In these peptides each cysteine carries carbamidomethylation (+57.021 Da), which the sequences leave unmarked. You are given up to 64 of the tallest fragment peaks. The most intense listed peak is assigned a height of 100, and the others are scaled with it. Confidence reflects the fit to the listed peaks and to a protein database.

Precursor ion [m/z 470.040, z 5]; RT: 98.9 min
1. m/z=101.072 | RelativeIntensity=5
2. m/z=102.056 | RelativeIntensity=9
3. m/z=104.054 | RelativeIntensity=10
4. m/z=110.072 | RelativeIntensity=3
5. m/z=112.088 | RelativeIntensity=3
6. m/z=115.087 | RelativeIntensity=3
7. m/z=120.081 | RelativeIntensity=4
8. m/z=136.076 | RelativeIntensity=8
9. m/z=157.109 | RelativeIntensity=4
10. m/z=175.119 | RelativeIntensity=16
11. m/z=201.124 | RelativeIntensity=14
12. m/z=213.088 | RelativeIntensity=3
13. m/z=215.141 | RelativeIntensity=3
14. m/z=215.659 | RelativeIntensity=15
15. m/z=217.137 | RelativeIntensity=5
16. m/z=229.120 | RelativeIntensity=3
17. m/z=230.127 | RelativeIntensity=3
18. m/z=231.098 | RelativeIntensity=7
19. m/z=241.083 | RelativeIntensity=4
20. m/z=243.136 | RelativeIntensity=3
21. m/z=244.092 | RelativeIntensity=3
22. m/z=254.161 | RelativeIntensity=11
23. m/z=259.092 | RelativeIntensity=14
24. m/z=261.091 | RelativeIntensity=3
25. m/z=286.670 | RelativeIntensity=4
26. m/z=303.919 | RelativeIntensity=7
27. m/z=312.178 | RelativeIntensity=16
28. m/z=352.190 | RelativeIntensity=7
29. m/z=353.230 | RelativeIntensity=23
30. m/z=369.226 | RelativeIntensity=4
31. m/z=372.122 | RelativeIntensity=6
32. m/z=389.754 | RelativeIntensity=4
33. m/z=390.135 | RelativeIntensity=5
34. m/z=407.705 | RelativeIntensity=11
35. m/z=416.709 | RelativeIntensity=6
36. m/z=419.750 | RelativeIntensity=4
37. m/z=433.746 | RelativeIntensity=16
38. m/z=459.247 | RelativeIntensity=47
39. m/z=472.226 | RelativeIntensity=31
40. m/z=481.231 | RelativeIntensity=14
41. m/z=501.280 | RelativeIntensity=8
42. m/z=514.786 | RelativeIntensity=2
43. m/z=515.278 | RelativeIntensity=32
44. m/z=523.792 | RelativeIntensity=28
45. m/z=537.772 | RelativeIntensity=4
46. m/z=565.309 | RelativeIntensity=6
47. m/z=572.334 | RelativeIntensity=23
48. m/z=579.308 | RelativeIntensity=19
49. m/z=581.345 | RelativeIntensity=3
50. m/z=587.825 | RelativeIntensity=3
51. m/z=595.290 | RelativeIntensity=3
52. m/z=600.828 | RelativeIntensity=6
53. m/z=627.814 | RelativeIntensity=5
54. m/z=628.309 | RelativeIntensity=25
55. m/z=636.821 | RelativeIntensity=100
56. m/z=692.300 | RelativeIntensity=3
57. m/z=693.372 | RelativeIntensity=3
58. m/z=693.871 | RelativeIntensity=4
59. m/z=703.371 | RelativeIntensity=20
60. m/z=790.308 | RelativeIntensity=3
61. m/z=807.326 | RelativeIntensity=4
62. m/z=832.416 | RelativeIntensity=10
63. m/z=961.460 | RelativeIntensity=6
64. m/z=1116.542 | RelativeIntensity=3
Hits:
1. RPVLDREYQDIEEMIFHR (secure, 99%)
Modified residues: none; Elemental formula: C103H160N30O31S; Monoisotopic mass: 2345.1586 Da; Intensity explained: 84%; Bond coverage: 15 of 17; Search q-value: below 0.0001; Source protein: Amine oxidase [copper-containing] 3 (Aoc3, O70423); Taxon: Mus musculus; Precursor neutral mass: 2345.164 Da
Annotated peaks: 101.072 is imm(Q), 102.056 is imm(E), 104.054 is imm(M), 110.072 is imm(H), 112.088 is imm(R-NH3), 120.081 is imm(F), 136.076 is imm(Y), 157.109 is y1-H2O, 175.119 is y1, 201.124 is internal-LD-CO, 215.141 is internal-IE-CO, 229.120 is internal-LD, 230.127 is y3(2+), 231.098 is internal-EE-CO, 241.083 is internal-EE-H2O, 243.136 is internal-IE, 244.092 is internal-QD, 254.161 is b2, 259.092 is internal-EE, 261.091 is internal-EM, 286.670 is y4(2+), 312.178 is y2, 352.190 is y5(2+), 353.230 is b3, 369.226 is b6(2+), 372.122 is internal-EEM-H2O, 390.135 is internal-EEM, 407.705 is y6-H2O(2+), 416.709 is y6(2+), 433.746 is b7(2+), 459.247 is y3, 472.226 is y7-H2O(2+), 481.231 is y7(2+), 515.278 is b8(2+), 537.772 is y8(2+), 572.334 is y4, 579.308 is b9(2+), 581.345 is b5, 595.290 is y9(2+), 627.814 is b10-H2O(2+), 628.309 is b10-NH3(2+), 636.821 is b10(2+), 693.372 is b11(2+), 693.871 is b11(2+) M+1, 703.371 is y5, 832.416 is y6, 961.460 is y7

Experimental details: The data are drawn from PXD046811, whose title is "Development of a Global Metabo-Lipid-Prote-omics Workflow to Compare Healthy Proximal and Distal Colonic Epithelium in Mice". The sample derives from Mus musculus. The sample: genotype: wild type; health: healthy. Protein cleavage by trypsin. Instrument: Q Exactive HF-X, HCD.